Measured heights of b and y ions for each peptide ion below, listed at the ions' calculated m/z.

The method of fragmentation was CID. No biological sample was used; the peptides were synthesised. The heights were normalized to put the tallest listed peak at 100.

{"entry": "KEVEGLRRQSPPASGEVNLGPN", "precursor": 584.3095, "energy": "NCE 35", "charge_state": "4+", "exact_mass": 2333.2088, "peaks": [[179.110, 1, "b3(2+)"], [230.114, 100, "y2"], [258.145, 1, "b2"], [272.142, 1, "b5(2+)"], [287.135, 45, "y3"], [323.526, 1, "b8(3+)"], [357.213, 1, "b3"], [366.212, 1, "b9(3+)"], [400.219, 26, "y4"], [406.735, 1, "b7(2+)"], [427.574, 1, "b11(3+)"], [486.256, 2, "b4"], [512.615, 6, "b14(3+)"], [514.262, 9, "y5"], [531.622, 2, "b15(3+)"], [560.292, 4, "y16(3+)"], [574.636, 12, "b16(3+)"], [592.331, 1, "b10(2+)"], [607.659, 31, "b17(3+)"], [613.330, 3, "y6"], [689.383, 3, "b12(2+)"], [693.031, 9, "y20(3+)"], [702.375, 7, "b20(3+)"], [724.902, 5, "b13(2+)"], [742.373, 1, "y7"], [761.884, 2, "y15(2+)"], [768.418, 1, "b14(2+)"], [796.929, 2, "b15(2+)"], [799.394, 1, "y8"], [812.462, 2, "b7"], [839.935, 1, "y16(2+)"], [861.450, 7, "b16(2+)"], [886.427, 1, "y9"], [896.477, 1, "y17(2+)"], [910.984, 6, "b17(2+)"], [968.006, 28, "b18(2+)"], [968.564, 28, "b8"], [989.509, 2, "y19(2+)"], [1024.548, 1, "b19(2+)"], [1039.043, 1, "y20(2+)"], [1053.059, 1, "b20(2+)"], [1054.516, 1, "y11"], [1183.654, 1, "b10"]]}

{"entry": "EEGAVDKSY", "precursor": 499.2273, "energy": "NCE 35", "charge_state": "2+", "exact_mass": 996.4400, "peaks": [[182.081, 38, "y1"], [259.092, 6, "b2"], [269.113, 18, "y2"], [306.155, 3, "y5(2+)"], [316.114, 3, "b3"], [365.174, 1, "b7(2+)"], [370.185, 21, "y7(2+)"], [387.151, 6, "b4"], [397.208, 23, "y3"], [408.690, 47, "b8(2+)"], [434.706, 45, "y8(2+)"], [486.219, 9, "b5"], [512.235, 100, "y4"], [601.246, 6, "b6"], [611.304, 88, "y5"], [682.341, 5, "y6"], [729.341, 4, "b7"], [739.362, 23, "y7"], [816.373, 15, "b8"], [868.405, 5, "y8"]]}

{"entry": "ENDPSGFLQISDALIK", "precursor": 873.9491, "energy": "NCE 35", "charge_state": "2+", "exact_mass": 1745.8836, "peaks": [[244.093, 1, "b2"], [260.197, 4, "y2"], [359.120, 4, "b3"], [373.281, 6, "y3"], [444.263, 12, "y8(2+)"], [444.318, 12, "y4"], [456.173, 1, "b4"], [543.205, 2, "b5"], [559.345, 15, "y5"], [574.340, 1, "y10(2+)"], [600.226, 3, "b6"], [646.366, 67, "y12(2+)"], [646.377, 67, "y6"], [694.893, 100, "y13(2+)"], [747.294, 23, "b7"], [752.406, 29, "y14(2+)"], [759.461, 50, "y7"], [809.428, 5, "y15(2+)"], [860.378, 18, "b8"], [887.520, 45, "y8"], [988.437, 11, "b9"], [1000.604, 90, "y9"], [1101.521, 16, "b10"], [1147.672, 21, "y10"], [1188.553, 7, "b11"], [1204.694, 29, "y11"], [1291.726, 8, "y12"], [1303.580, 5, "b12"], [1374.617, 4, "b13"], [1388.778, 32, "y13"], [1487.701, 6, "b14"], [1503.805, 8, "y14"], [1600.785, 8, "b15"], [1617.848, 1, "y15"]]}

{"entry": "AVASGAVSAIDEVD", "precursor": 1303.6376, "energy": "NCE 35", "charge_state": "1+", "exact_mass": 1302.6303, "peaks": [[386.203, 1, "b5"], [457.241, 1, "b6"], [477.183, 1, "y4"], [556.309, 6, "b7"], [590.267, 1, "y5"], [643.341, 4, "b8"], [661.304, 1, "y6"], [714.378, 13, "b9"], [748.336, 8, "y7"], [827.462, 21, "b10"], [847.404, 4, "y8"], [918.441, 1, "y9"], [942.489, 16, "b11"], [975.463, 3, "y10"], [1062.495, 5, "y11"], [1071.532, 56, "b12"], [1133.532, 9, "y12"], [1170.600, 100, "b13"], [1232.600, 2, "y13"]]}

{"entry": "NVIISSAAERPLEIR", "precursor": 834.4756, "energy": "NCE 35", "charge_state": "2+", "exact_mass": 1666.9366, "peaks": [[288.203, 52, "y2"], [327.203, 17, "b3"], [417.246, 3, "y3"], [440.287, 4, "b4"], [456.767, 2, "y7(2+)"], [492.285, 4, "y8(2+)"], [527.319, 2, "b5"], [530.330, 5, "y4"], [571.320, 8, "y10(2+)"], [614.351, 2, "b6"], [614.836, 2, "y11(2+)"], [626.356, 1, "b12(2+)"], [627.382, 46, "y5"], [671.378, 11, "y12(2+)"], [685.388, 2, "b7"], [690.878, 3, "b13(2+)"], [727.920, 17, "y13(2+)"], [756.425, 4, "b8"], [777.454, 8, "y14(2+)"], [783.484, 37, "y6"], [885.468, 6, "b9"], [912.526, 2, "y7"], [983.563, 4, "y8"], [1041.569, 30, "b10"], [1054.600, 4, "y9"], [1138.621, 3, "b11"], [1141.632, 8, "y10"], [1228.664, 7, "y11"], [1251.706, 4, "b12"], [1341.749, 3, "y12"], [1380.748, 100, "b13"], [1454.833, 1, "y13"], [1493.832, 19, "b14"]]}

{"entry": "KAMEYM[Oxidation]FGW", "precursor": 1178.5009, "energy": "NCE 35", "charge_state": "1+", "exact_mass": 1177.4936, "peaks": [[331.180, 1, "b3"], [409.187, 4, "y3"], [460.222, 12, "b4"], [556.222, 6, "y4"], [623.286, 38, "b5"], [719.286, 14, "y5"], [770.321, 36, "b6"], [848.328, 5, "y6"], [917.390, 100, "b7"], [974.411, 92, "b8"], [979.369, 15, "y7"], [1050.406, 20, "y8"]]}

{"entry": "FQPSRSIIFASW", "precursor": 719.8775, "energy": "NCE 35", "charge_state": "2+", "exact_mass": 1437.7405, "peaks": [[205.097, 5, "y1"], [276.134, 19, "b2"], [292.129, 57, "y2"], [352.180, 1, "b6(2+)"], [363.166, 9, "y3"], [373.187, 1, "b3"], [460.219, 1, "b4"], [465.264, 2, "b8(2+)"], [490.272, 1, "y8(2+)"], [510.235, 28, "y4"], [574.317, 30, "b10(2+)"], [582.314, 73, "y10(2+)"], [616.320, 9, "b5"], [617.833, 83, "b11(2+)"], [623.319, 15, "y5"], [646.343, 4, "y11(2+)"], [703.352, 4, "b6"], [736.403, 1, "y6"], [816.436, 20, "b7"], [823.435, 3, "y7"], [929.520, 65, "b8"], [979.536, 3, "y8"], [1066.568, 2, "y9"], [1076.589, 36, "b9"], [1147.626, 100, "b10"], [1163.621, 83, "y10"], [1234.658, 32, "b11"], [1291.679, 1, "y11"]]}

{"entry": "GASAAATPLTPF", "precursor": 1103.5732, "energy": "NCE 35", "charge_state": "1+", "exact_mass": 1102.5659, "peaks": [[358.172, 1, "b5"], [364.187, 2, "y3"], [429.209, 1, "b6"], [477.271, 1, "y4"], [530.257, 6, "b7"], [574.324, 34, "y5"], [627.310, 1, "b8"], [675.371, 7, "y6"], [740.394, 11, "b9"], [746.408, 1, "y7"], [817.445, 1, "y8"], [841.441, 100, "b10"], [888.483, 1, "y9"], [938.494, 4, "b11"], [975.515, 2, "y10"]]}

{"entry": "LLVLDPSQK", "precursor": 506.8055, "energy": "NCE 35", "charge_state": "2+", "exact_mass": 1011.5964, "peaks": [[147.113, 1, "y1"], [227.175, 42, "b2"], [275.171, 1, "y2"], [326.244, 21, "b3"], [344.187, 1, "y6(2+)"], [362.203, 1, "y3"], [393.721, 14, "y7(2+)"], [439.328, 12, "b4"], [450.263, 2, "y8(2+)"], [459.256, 22, "y4"], [554.355, 15, "b5"], [574.283, 28, "y5"], [651.408, 1, "b6"], [687.367, 48, "y6"], [738.440, 1, "b7"], [786.436, 100, "y7"], [866.498, 3, "b8"], [899.520, 3, "y8"]]}

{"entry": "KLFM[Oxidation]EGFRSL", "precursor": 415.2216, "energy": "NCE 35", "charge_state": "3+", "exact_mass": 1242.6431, "peaks": [[132.102, 13, "y1"], [188.121, 1, "y3(2+)"], [195.131, 1, "b3(2+)"], [219.134, 8, "y2"], [242.186, 27, "b2"], [261.655, 10, "y4(2+)"], [268.649, 19, "b4(2+)"], [290.166, 20, "y5(2+)"], [333.170, 38, "b5(2+)"], [354.687, 4, "y6(2+)"], [361.681, 81, "b6(2+)"], [375.235, 32, "y3"], [389.255, 22, "b3"], [428.205, 15, "y7(2+)"], [435.215, 7, "b7(2+)"], [501.739, 29, "y8(2+)"], [513.266, 11, "b8(2+)"], [522.303, 100, "y4"], [536.290, 18, "b4"], [556.781, 16, "b9(2+)"], [558.281, 35, "y9(2+)"], [579.325, 44, "y5"], [665.333, 11, "b5"], [708.367, 10, "y6"], [722.354, 10, "b6"], [855.403, 1, "y7"], [869.423, 1, "b7"]]}

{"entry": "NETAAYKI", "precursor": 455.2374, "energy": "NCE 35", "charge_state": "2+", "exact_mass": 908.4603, "peaks": [[132.102, 4, "y1"], [244.093, 49, "b2"], [260.197, 24, "y2"], [283.171, 1, "y5(2+)"], [333.695, 1, "y6(2+)"], [345.140, 14, "b3"], [389.690, 40, "b7(2+)"], [398.216, 14, "y7(2+)"], [416.178, 10, "b4"], [423.260, 19, "y3"], [487.215, 9, "b5"], [494.297, 24, "y4"], [565.334, 31, "y5"], [650.278, 30, "b6"], [666.382, 100, "y6"], [778.373, 37, "b7"], [795.425, 2, "y7"]]}

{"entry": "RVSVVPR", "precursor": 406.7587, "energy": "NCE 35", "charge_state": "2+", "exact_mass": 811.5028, "peaks": [[175.119, 25, "y1"], [221.642, 1, "b4(2+)"], [235.658, 1, "y4(2+)"], [256.177, 8, "b2"], [271.176, 1, "b5(2+)"], [272.172, 17, "y2"], [279.174, 1, "y5(2+)"], [319.703, 1, "b6(2+)"], [328.708, 1, "y6(2+)"], [343.209, 4, "b3"], [371.240, 8, "y3"], [442.277, 14, "b4"], [470.309, 8, "y4"], [541.346, 100, "b5"], [557.341, 52, "y5"], [638.398, 14, "b6"], [656.409, 54, "y6"]]}

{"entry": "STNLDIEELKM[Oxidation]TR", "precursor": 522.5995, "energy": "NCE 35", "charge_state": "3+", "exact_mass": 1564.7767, "peaks": [[175.119, 1, "y1"], [189.087, 10, "b2"], [212.105, 1, "y3(2+)"], [276.152, 1, "y4(2+)"], [276.167, 1, "y2"], [303.130, 3, "b3"], [332.694, 3, "y5(2+)"], [397.215, 3, "y6(2+)"], [416.214, 5, "b4"], [423.202, 2, "y3"], [461.737, 4, "y7(2+)"], [518.279, 2, "y8(2+)"], [531.241, 1, "b5"], [551.297, 1, "y4"], [572.298, 1, "b10(2+)"], [575.792, 27, "y9(2+)"], [632.334, 20, "y10(2+)"], [644.325, 1, "b6"], [645.816, 1, "b11(2+)"], [664.381, 1, "y5"], [689.356, 100, "y11(2+)"], [696.340, 1, "b12(2+)"], [739.880, 5, "y12(2+)"], [773.368, 1, "b7"], [793.424, 1, "y6"], [902.410, 1, "b8"], [922.466, 1, "y7"], [1015.494, 1, "b9"], [1035.550, 1, "y8"], [1150.577, 1, "y9"]]}

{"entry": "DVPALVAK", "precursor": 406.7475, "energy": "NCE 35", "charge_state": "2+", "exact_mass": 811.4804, "peaks": [[147.113, 1, "y1"], [215.103, 31, "b2"], [218.150, 1, "y2"], [251.173, 1, "y5(2+)"], [299.700, 57, "y6(2+)"], [312.155, 1, "b3"], [317.218, 1, "y3"], [349.234, 1, "y7(2+)"], [383.193, 1, "b4"], [430.302, 1, "y4"], [496.277, 1, "b5"], [501.340, 1, "y5"], [595.345, 1, "b6"], [598.392, 100, "y6"], [666.382, 1, "b7"], [697.461, 1, "y7"]]}